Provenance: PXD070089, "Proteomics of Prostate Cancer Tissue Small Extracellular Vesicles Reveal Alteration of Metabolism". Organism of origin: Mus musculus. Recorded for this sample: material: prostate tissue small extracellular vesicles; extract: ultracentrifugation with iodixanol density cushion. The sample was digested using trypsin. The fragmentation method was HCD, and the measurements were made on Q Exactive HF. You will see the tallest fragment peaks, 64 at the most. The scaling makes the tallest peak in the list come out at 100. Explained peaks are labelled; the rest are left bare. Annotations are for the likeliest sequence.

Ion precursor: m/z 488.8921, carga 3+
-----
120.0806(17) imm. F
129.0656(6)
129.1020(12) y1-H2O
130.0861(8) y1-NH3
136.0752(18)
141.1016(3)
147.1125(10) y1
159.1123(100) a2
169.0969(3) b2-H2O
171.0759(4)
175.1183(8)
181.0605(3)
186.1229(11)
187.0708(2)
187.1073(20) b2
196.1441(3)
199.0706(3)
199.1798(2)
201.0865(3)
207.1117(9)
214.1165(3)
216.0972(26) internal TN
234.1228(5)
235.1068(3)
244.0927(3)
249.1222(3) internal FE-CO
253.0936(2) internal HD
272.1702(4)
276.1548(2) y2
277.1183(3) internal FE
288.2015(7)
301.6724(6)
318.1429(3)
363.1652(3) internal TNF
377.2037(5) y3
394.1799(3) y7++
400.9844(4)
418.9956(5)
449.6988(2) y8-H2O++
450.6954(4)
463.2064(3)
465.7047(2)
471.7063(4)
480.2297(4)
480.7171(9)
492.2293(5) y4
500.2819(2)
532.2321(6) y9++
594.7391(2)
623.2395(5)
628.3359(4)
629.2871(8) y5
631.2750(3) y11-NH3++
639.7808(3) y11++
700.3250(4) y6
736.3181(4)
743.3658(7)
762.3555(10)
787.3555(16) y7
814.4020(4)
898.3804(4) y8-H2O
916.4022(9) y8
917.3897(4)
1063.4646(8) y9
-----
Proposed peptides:
1. SVTNFESAHDTEK | very strong, 99%
Mods: none; Chemical formula: C61H93N17O25; Calculated monoisotopic mass: 1463.6529 Da; Mass error: +1.1 ppm; Backbone bonds with an ion: 10 of 12; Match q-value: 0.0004; Neutral mass: 1463.654 Da